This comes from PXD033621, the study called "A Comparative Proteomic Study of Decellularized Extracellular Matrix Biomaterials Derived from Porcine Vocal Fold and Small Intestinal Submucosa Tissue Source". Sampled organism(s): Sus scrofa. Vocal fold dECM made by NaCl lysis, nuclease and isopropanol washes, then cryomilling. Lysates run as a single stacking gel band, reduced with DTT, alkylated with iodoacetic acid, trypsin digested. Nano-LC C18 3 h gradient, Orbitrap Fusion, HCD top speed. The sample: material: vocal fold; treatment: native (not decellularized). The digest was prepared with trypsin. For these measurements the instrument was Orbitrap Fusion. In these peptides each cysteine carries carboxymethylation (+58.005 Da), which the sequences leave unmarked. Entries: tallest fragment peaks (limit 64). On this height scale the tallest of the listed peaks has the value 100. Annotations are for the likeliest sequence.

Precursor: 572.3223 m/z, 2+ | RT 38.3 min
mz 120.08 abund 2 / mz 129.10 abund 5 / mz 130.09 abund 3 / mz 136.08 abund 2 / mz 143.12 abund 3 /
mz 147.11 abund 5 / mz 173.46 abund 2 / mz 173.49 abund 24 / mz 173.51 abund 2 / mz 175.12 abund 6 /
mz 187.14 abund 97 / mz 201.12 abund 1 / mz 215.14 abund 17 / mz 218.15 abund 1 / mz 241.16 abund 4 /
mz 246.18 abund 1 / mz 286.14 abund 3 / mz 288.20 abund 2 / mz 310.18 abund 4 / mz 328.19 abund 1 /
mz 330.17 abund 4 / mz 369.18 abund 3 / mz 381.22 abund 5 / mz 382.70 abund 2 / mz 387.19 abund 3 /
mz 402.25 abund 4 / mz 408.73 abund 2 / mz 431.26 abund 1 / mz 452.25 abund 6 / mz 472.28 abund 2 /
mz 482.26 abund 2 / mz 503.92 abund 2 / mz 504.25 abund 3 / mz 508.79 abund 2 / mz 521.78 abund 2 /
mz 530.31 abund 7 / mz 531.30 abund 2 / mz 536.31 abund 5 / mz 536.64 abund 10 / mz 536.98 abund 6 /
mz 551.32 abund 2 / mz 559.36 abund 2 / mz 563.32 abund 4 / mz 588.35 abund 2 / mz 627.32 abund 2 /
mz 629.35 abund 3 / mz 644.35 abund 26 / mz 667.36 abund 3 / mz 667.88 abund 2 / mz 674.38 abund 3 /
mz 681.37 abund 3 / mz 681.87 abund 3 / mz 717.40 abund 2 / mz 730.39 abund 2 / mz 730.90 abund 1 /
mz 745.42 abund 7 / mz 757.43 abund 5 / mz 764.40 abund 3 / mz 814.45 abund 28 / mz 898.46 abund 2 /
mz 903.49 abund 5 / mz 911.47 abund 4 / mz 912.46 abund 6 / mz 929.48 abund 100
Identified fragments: 147.11 y1; 246.18 y2; 431.26 y4; 559.36 y5; 674.38 y6; 745.42 y7; 408.73 y8(2+); 903.49 y9; 452.25 y9(2+); 508.79 y10(2+); 241.16 b2; 328.19 b3; 898.46 b9; 129.10 y1-H2O; 130.09 y1-NH3; 310.18 b3-H2O; 563.32 p-H2O(2+)
Best candidate: [Formyl]-VLSAADKANVK 40%